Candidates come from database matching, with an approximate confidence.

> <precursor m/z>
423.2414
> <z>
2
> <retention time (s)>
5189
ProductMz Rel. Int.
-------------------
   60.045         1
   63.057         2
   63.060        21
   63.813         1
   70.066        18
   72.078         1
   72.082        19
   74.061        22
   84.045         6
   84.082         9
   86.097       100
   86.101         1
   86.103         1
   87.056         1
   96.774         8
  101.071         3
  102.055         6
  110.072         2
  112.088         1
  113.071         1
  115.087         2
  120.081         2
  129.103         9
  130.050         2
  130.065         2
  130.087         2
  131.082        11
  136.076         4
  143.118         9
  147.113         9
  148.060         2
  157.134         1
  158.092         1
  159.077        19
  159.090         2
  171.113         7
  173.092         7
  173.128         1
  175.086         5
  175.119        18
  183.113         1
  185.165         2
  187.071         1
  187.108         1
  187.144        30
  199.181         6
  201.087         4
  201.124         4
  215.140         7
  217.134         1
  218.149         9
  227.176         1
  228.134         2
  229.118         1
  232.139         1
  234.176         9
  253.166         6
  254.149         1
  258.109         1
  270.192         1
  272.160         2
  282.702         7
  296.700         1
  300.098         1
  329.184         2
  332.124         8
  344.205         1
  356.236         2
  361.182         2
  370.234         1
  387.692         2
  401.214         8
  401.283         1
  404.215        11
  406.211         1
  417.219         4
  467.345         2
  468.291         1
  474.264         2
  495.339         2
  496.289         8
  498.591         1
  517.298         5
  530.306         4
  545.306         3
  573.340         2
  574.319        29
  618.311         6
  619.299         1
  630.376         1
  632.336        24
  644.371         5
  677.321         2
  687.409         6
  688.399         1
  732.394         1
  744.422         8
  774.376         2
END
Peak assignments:
a1: 74.06
immonium E-H2O: 84.05
immonium K-NH3: 84.08
immonium L/I: 86.10
immonium E: 102.06
y1-H2O: 129.10
y1-NH3: 130.09
a2: 131.08
y1: 147.11
b2: 159.08
y2-NH3: 201.12
y2: 218.15
int(GLG): 228.13
b3-H2O: 254.15
int(GEA): 258.11
b3: 272.16
b4: 329.18
y7^2+: 344.21
y4: 404.22
y5: 517.30
y6: 574.32
y7: 687.41
y8: 744.42
Potential peptides: {"TGLGLGEAK": "very strong"}
Matched intensity: 45%
Neutral mass: 844.468 Da
Stretches of unproven order: G6-E7

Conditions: Proteolysis: trypsin. The peptide ions were fragmented by HCD; the mass spectrometer was Q Exactive.